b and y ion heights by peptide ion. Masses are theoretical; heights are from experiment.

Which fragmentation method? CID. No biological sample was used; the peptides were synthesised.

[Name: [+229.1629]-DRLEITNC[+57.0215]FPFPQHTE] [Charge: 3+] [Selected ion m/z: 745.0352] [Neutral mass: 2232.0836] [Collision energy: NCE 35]
m/z,I [%],label
811.9136,100,b11²⁺
924.4692,95,b13²⁺
689.8530,67,b9²⁺
616.3188,23,b8²⁺
611.2784,20,y5
855.3995,14,y7
992.9987,11,b14²⁺
856.5090,8,b5
386.1670,7,y3
614.3823,7,b3
345.1971,6,b1
536.3034,5,b7²⁺
860.4399,5,b12²⁺
689.2982,4,y11²⁺
738.3793,4,b10²⁺
1002.4680,4,y8
1378.6986,4,b9
372.2161,3,b4²⁺
944.9542,3,y15²⁺
249.1081,2,y2
479.2820,2,b6²⁺
501.2982,2,b2
514.2256,2,y4
957.5566,2,b6
1071.5996,2,b7
1231.6302,2,b8
758.3468,1,y6
866.9036,1,y14²⁺

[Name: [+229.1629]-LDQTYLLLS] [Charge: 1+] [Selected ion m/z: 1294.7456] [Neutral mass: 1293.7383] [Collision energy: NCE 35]
m/z,I [%],label
1076.6189,100,b7
1189.7030,97,b8
963.5349,73,b6
850.4508,35,b5
458.2812,12,b2
687.3875,11,b4
586.3398,6,b3

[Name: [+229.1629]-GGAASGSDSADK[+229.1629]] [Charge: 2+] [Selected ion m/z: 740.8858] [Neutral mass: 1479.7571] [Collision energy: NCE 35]
m/z,I [%],label
1105.4960,100,b11
832.3998,81,b8
649.3718,78,y4
376.2757,75,y1
995.4843,16,y8
486.2874,15,b4
908.4523,15,y7
415.2502,13,b3
573.3194,13,b5
717.3729,9,b7
1066.5214,9,y9
344.2131,8,b2
919.4319,7,b9
491.3027,6,y2
562.3398,5,y3
764.3987,5,y5
851.4308,5,y6
1137.5585,5,y10
287.1917,4,b1
630.3409,4,b6
990.4690,4,b10
1194.5800,4,y11
569.2829,1,y10²⁺

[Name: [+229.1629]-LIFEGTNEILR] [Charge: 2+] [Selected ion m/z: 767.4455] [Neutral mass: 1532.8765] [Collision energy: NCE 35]
m/z,I [%],label
1078.5527,100,y9
1191.6368,87,y10
802.4418,83,y7
343.2543,67,b1
732.4493,66,b4
456.3383,58,b2
1133.6040,54,b8
603.4067,35,b3
931.4843,33,y8
745.4203,31,y6
1246.6881,28,b9
1359.7721,26,b10
401.2871,19,y3
890.5185,16,b6
1004.5614,13,b7
789.4708,10,b5
644.3726,7,y5
530.3297,5,y4
288.2030,3,y2
373.2138,1,y6²⁺

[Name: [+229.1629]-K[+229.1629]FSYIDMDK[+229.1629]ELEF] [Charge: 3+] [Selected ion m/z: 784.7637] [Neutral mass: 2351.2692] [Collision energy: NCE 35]
m/z,I [%],label
729.8888,100,b8²⁺
606.8551,32,b6²⁺
894.5134,9,y5
492.7996,7,b4²⁺
1140.5808,7,y7
1097.6759,6,b5
549.3416,5,b5²⁺
973.0391,5,b10²⁺
1029.5811,5,b11²⁺
411.2679,4,b3²⁺
672.3753,3,b7²⁺
766.3812,3,y10²⁺
1255.6078,3,y8
628.3075,2,y8²⁺
734.4965,2,b2
908.5178,2,b9²⁺
1009.5403,2,y6
1094.1024,2,b12²⁺
367.7519,1,b2²⁺
587.4281,1,b1
984.5919,1,b4
1212.7029,1,b6
1368.6919,1,y9